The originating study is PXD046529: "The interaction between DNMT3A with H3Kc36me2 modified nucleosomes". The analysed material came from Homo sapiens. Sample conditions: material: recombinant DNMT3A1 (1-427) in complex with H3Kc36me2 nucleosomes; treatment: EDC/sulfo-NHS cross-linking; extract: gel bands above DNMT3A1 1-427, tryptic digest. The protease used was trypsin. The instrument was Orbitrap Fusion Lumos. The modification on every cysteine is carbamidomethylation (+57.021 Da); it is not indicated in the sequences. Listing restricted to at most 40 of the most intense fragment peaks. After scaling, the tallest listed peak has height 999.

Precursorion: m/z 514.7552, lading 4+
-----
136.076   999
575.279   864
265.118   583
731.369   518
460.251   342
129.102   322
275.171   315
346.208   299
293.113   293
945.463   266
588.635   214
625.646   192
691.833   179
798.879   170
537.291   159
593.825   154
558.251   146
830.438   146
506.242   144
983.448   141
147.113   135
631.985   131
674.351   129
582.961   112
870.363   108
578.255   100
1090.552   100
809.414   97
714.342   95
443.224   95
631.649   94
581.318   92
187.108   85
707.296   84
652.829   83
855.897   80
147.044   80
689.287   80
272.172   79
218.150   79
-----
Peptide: YENGKYDIKDVGVDNAGAK
Reliability: 99%
Chemical formula: C89H138N24O32; Monoisotopic mass: 2054.9909 Da; Precursor error: +0.4 ppm; Backbone bonds with an ion: 14 of 18; Organism: Escherichia coli; Measured neutral mass: 2054.992 Da
Annotation:
147.113  y1
218.150  y2
275.171  y3
346.208  y4
460.251  y5
575.279  y6
674.351  y7
731.369  y8
830.438  y9
945.463  y10
593.825  y12++
588.635  y17+++
631.649  y18+++
293.113  b2
870.363  b7
983.448  b8
691.833  b12++
798.879  b14++
855.897  b15++
129.102  y1-H2O
443.224  y5-NH3
558.251  y6-NH3
714.342  y8-NH3
265.118  a2
136.076  imm(Y)
631.985  y18+++ iso1